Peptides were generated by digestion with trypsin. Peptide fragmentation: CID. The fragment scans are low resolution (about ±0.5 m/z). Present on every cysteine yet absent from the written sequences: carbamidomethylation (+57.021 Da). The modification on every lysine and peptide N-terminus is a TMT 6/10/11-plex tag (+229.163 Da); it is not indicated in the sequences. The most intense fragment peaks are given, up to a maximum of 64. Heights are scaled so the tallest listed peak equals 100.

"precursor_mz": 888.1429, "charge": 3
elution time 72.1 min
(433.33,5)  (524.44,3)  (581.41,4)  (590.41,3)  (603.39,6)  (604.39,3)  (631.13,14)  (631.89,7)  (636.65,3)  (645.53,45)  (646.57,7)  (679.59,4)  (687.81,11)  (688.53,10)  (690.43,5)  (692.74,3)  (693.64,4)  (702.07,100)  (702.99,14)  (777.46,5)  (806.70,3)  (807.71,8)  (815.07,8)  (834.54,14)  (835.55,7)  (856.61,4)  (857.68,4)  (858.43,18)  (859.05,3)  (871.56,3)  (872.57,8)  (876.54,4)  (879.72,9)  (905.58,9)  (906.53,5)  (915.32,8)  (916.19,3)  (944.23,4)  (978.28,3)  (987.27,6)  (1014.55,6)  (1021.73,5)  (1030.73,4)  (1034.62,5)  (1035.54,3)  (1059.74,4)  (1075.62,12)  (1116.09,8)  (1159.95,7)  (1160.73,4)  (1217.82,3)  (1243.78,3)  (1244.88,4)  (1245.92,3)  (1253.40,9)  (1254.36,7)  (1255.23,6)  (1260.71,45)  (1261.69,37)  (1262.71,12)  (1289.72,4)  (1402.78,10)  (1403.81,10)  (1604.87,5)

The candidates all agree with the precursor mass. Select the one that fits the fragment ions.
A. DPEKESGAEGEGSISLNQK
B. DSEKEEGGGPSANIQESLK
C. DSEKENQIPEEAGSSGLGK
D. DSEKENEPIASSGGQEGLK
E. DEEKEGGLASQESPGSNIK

C, that is, DSEKENQIPEEAGSSGLGK. Ion types: b and y; matched: 5 for A, 7 for B, 24 for C, 6 for D and 5 for E.

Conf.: 99%
Labelled peaks: 702.07 (b8 2+); 1260.71 (y11); 645.53 (b7 2+); 1261.69 (y11 13C); 834.54 (y7); 631.13 (y11 2+); 687.81 (y12 2+); 1402.78 (b8); 1403.81 (b8 13C); 905.58 (y8); 879.72 (b11 2+); 815.07 (b10 2+); 1159.95 (y18 2+); 835.55 (y7 13C); 603.39 (y4); 987.27 (b14 2+); 433.33 (y2); 690.43 (y5); 906.53 (y8 13C); 1034.62 (y9); 777.46 (y6); 1289.72 (b7); 581.41 (b6 2+); 524.44 (b5 2+); 604.39 (y4 13C); 1035.54 (y9 13C)